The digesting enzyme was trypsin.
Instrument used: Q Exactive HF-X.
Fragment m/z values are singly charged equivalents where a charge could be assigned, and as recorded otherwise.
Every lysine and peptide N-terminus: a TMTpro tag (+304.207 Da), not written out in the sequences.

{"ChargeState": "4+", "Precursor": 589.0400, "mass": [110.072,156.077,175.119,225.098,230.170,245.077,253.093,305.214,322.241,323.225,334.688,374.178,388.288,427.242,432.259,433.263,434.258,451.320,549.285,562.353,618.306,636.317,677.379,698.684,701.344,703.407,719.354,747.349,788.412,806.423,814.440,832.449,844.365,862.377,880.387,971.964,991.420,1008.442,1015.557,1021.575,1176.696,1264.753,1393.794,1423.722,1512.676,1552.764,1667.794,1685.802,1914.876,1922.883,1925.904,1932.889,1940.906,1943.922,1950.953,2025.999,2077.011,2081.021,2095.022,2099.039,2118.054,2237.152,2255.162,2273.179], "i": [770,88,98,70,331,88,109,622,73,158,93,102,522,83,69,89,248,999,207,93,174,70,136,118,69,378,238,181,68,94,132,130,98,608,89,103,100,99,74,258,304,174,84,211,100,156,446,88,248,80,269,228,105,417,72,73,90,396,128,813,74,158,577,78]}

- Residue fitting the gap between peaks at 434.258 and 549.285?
  A difference of 115.027 is observed; it matches aspartate (D), residue mass 115.027.

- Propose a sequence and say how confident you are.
  EDS[+79.9663]EDEKEDHK
Confidence: firm, 99%

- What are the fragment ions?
  y1+ +K: 451.320
y3+ +DH: 703.407
y4+ +E: 832.449
y5+ +K: 1264.753
y6+ +E: 1393.794
b1+ +E: 434.258
b2+ +D: 549.285
y4-H2O+: 814.440
b3-H3PO4+: 618.306
b4-H3PO4+: 747.349
b5-H3PO4+: 862.377
b6-H3PO4+: 991.420
b7-H3PO4+: 1423.722
b8-H3PO4+: 1552.764
b9-H3PO4+: 1667.794
int(DEK): 677.379
int(EDEK): 806.423
imm(H): 110.072
whole tag: 305.214

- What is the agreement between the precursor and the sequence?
  The computed m/z is 589.0399; the error is therefore +0.2 ppm.

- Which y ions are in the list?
  y1, y3, y4, y5 and y6.

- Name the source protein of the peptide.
  Nuclear ubiquitous casein and cyclin-dependent kinase substrate 1 (NUCKS1, Q9H1E3), residues 77 to 87.